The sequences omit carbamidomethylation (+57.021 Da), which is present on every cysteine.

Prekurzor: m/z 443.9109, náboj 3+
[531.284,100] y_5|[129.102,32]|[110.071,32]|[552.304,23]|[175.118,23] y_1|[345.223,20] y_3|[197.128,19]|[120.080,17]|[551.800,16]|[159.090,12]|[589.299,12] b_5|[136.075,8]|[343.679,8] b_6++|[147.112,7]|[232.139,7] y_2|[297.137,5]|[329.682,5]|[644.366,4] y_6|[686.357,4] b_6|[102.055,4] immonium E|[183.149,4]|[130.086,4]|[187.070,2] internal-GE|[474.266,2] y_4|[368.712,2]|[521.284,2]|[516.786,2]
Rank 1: LKMESPIGELGR (0.50) / LKMESPLGELGR (0.50)
The I/L forms fit the peaks equally well.
Measured neutral mass: 1328.711 Da

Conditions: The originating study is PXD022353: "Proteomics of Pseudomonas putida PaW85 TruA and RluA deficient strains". The specimen is from Pseudomonas putida KT2440. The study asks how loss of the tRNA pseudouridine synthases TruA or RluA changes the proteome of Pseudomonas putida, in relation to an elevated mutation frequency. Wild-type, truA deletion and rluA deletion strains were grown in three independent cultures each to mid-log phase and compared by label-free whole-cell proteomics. Conditions of this sample: strain: PaW85 (KT2440 isogenic); material: whole cells; genotype: rluA deletion; medium: M9 glucose + casamino acids; time: mid-log phase. Proteolytic enzyme: trypsin. MS instrument: LTQ Orbitrap XL.